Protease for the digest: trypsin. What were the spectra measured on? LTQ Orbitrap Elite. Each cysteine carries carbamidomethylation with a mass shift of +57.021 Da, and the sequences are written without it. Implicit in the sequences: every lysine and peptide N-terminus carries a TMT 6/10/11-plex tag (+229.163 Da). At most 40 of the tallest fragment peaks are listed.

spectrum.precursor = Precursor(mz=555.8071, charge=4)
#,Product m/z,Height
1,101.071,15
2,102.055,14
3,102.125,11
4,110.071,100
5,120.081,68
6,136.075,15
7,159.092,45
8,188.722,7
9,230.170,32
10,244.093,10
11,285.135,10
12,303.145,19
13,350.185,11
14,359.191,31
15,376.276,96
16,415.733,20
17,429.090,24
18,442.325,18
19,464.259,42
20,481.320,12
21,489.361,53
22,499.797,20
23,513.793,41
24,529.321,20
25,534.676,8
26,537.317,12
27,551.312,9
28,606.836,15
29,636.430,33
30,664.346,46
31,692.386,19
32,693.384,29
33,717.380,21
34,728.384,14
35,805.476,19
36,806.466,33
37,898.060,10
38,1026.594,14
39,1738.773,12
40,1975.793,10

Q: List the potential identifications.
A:
- RTDDIPVWDQEFLK (confidence 0.99)

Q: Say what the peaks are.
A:
  376.276 y1
  489.361 y2
  636.430 y3
  717.380 b4
  359.191 b4++
  415.733 b5++
  464.259 b6++
  513.793 b7++
  606.836 b8++
  664.346 b9++
  728.384 b10++
  350.185 b4-H2O++
  551.312 precursor-H2O++++
  244.093 internal DQ
  101.071 immonium Q
  102.055 immonium E
  120.081 immonium F
  159.092 immonium W
  230.170 tag ion

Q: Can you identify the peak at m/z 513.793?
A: That peak, m/z 513.793, is b7++: the first 7 residues (RTDDIPV), charge 2+.

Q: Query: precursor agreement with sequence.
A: Calculated m/z 555.8071 implies an error of 0.0 ppm.